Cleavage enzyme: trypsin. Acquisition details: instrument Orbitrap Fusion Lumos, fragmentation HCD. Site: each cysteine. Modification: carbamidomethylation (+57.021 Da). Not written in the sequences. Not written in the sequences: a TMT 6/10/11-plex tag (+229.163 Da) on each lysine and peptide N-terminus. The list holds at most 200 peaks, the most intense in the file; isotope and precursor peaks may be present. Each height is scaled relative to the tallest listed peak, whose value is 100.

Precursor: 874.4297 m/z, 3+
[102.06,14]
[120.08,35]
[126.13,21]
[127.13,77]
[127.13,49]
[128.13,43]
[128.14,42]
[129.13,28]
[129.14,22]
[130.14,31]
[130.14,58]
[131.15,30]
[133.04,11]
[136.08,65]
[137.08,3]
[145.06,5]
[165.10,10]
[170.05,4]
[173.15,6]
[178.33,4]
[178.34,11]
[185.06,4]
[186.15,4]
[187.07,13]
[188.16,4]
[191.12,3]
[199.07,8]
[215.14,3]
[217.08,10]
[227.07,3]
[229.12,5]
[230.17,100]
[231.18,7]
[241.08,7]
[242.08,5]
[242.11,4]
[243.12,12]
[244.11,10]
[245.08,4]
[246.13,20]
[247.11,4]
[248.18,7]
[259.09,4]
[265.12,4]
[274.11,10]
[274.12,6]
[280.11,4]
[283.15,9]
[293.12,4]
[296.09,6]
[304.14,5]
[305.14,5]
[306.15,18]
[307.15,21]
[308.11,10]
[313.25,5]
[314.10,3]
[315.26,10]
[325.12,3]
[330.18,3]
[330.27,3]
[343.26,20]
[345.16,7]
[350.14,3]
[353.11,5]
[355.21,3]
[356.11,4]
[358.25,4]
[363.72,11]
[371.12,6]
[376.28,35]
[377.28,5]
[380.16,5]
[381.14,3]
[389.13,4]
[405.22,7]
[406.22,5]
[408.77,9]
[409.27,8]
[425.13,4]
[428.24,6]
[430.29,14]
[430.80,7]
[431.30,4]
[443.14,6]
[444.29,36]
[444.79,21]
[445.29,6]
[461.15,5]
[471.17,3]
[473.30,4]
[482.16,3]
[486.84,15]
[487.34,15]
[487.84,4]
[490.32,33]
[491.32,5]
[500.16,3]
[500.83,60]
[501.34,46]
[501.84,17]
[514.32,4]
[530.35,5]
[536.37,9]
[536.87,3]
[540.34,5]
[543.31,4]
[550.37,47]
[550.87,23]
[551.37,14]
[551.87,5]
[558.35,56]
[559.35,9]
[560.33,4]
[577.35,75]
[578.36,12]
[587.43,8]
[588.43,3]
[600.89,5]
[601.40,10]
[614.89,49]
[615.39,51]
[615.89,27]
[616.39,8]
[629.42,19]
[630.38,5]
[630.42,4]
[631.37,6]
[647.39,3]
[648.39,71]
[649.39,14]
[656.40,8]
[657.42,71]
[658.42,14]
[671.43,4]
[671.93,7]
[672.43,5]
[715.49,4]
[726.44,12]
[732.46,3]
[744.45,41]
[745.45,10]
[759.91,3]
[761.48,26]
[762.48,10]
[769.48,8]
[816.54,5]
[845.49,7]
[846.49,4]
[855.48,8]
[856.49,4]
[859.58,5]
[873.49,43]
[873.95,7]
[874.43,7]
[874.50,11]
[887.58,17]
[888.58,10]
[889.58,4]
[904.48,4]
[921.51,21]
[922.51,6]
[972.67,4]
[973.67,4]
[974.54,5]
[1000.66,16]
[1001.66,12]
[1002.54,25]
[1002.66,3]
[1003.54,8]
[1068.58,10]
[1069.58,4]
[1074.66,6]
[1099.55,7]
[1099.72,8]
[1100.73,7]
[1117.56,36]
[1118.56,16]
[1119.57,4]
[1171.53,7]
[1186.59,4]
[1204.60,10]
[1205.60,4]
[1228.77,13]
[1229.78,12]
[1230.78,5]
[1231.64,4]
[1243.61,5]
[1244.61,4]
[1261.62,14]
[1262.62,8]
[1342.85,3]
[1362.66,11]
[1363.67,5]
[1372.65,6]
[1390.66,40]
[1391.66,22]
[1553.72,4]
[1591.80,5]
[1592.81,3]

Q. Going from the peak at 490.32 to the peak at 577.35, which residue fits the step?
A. The spacing of 87.03 matches serine (S), whose residue mass is 87.03.

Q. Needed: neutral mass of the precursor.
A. Multiplying (m/z − 1.00728) by 3 gives a neutral mass of 2620.267 Da.

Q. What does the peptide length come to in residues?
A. The peptide is 19 residues long.

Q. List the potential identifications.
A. ITNVSEEDSGEYFCLASNK
Certainty: 0.99

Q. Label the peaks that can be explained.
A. 102.06: Imm-E, 120.08: Imm-F, 126.13: reporter ion, 127.13: reporter ion, 127.13: reporter ion, 128.13: reporter ion, 128.14: reporter ion, 129.13: reporter ion, 129.14: reporter ion, 130.14: reporter ion, 130.14: reporter ion, 131.15: reporter ion, 133.04: Imm-C(cam), 136.08: Imm-Y, 137.08: Imm-Y 13C, 145.06: internal SG, 187.07: internal GE, 199.07: internal SE-H2O, 217.08: internal SE, 227.07: internal ED-H2O, 230.17: tag ion, 231.18: tag ion 13C, 241.08: internal EE-H2O, 245.08: internal ED, 246.13: internal CL-CO, 259.09: internal EE, 265.12: internal EY-CO, 274.11: internal SGE, 274.12: internal CL, 280.11: internal FC-CO, 293.12: internal EY, 308.11: internal FC, 315.26: a1, 343.26: b1, 345.16: internal CLA, 350.14: internal GEY, 376.28: y1, 377.28: y1 13C, 389.13: internal EDSG, 461.15: internal SEED, 471.17: internal YFC, 473.30: y2-NH3, 490.32: y2, 491.32: y2 13C, 530.35: a3, 540.34: b3-H2O, 558.35: b3, 559.35: b3 13C, 560.33: y3-NH3, 577.35: y3, 578.36: y3 13C, 629.42: a4, 630.38: y4-H2O, 630.42: a4 13C, 631.37: y4-NH3, 648.39: y4, 649.39: y4 13C, 657.42: b4, 658.42: b4 13C, 726.44: b5-H2O, 744.45: b5, 745.45: b5 13C, 761.48: y5, 762.48: y5 13C, 855.48: b6-H2O, 856.49: b6-H2O 13C, 874.43: p+++, 904.48: y6-NH3, 921.51: y6, 922.51: y6 13C, 974.54: a7, 1002.54: b7, 1003.54: b7 13C, 1068.58: y7, 1069.58: y7 13C, 1099.55: b8-H2O, 1117.56: b8, 1118.56: b8 13C, 1119.57: b8 13C2, 1186.59: b9-H2O, 1204.60: b9, 1205.60: b9 13C, 1231.64: y8, 1243.61: b10-H2O, 1244.61: b10-H2O 13C, 1261.62: b10, 1262.62: b10 13C, 1362.66: a11, 1363.67: a11 13C, 1372.65: b11-H2O, 1390.66: b11, 1391.66: b11 13C, 1553.72: b12

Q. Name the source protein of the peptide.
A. Neurofascin (NFASC, O94856, Homo sapiens), residues 303 to 321 (not unique: other genes encoding it, 1).

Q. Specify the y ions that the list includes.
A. y1, y2, y3, y4, y5, y6, y7 and y8.